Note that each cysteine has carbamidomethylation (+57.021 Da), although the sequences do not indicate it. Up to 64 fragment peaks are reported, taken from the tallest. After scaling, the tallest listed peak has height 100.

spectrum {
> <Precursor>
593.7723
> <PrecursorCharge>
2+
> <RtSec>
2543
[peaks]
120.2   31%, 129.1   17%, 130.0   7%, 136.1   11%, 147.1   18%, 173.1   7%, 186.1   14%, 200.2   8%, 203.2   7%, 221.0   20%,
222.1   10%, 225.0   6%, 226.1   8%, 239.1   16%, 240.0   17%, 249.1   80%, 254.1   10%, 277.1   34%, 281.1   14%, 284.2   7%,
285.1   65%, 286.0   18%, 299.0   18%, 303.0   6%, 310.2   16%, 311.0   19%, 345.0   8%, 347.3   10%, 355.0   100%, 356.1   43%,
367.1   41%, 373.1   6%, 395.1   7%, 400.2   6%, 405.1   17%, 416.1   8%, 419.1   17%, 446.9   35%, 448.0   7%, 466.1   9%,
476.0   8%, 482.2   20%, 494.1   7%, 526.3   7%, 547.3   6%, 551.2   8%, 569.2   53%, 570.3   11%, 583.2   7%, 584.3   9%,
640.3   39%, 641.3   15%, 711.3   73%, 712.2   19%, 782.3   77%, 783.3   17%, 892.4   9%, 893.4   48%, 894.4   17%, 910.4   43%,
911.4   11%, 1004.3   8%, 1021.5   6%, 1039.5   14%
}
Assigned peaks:
mz,ion
249.1,a2
782.3,y8
711.3,y7
285.1,y5²⁺
569.2,y5
893.4,y9-NH3
910.4,y9
367.1,y3
640.3,y6
277.1,b2
482.2,y4
712.2,y7 M+1
147.1,y1
894.4,y9-NH3 M+1
405.1,b3
783.3,y8 M+1
129.1,y1-H2O
310.2,y2
641.3,y6 M+1
1039.5,y10
570.3,y5 M+1
136.1,imm Y
911.4,y9 M+1
347.3,y7-H2O²⁺
892.4,y9-H2O
551.2,y5-H2O
1021.5,y10-H2O
547.3,b5
Ranking:
1) FEQAAASDGYK (prob. 0.99)
Formula: C52H75N13O19
Mass error: -0.1 ppm
Intensity explained: 60%
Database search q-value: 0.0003
Protein match: Methyltransferase type 11 domain-containing protein (LOC101245514, A0A3Q7FCQ2)
Protein's organism: Solanum lycopersicum
Measured neutral mass: 1185.530 Da
Order taken from the database: none

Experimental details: Organism: Solanum lycopersicum. The sample: strain: Micro-Tom; material: fruit plastoglobules. Protein cleavage by trypsin. The peptides were measured on Orbitrap Exploris 480. Low-resolution MS/MS; allow 0.5 m/z on fragment masses.